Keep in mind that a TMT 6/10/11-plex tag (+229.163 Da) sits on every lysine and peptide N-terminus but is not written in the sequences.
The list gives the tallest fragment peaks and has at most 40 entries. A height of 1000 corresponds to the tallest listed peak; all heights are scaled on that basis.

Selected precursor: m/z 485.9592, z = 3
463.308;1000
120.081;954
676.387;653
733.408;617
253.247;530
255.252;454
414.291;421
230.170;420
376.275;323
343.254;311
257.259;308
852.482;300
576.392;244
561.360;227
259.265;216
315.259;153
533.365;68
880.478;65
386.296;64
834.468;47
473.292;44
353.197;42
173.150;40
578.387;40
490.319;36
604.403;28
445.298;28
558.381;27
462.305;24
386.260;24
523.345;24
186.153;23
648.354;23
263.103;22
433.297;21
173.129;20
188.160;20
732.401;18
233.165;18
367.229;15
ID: LAFDGFLSK [almost certain, 99%]
Theoretical neutral mass: 1454.8539 Da
Mass error: +1.3 ppm
Matched intensity: 75%
Backbone bonds with an ion: 8 of 8
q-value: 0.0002
Residues whose order the peaks leave open: none
Labelled peaks:
463.308,y2
120.081,imm. F
676.387,b4
733.408,b5
414.291,b2
230.170,intact tag
376.275,y1
343.254,b1
852.482,a6
576.392,y3
561.360,b3
315.259,a1
533.365,a3
880.478,b6
386.296,a2
445.298,y2-H2O
558.381,y3-H2O
263.103,FD internal

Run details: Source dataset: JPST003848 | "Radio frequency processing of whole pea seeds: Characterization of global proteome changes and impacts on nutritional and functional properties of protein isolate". organism=Lathyrus oleraceus subsp. oleraceus. Experimental condition: material: seed protein isolate. Digestion protease: trypsin. Measured on Q Exactive.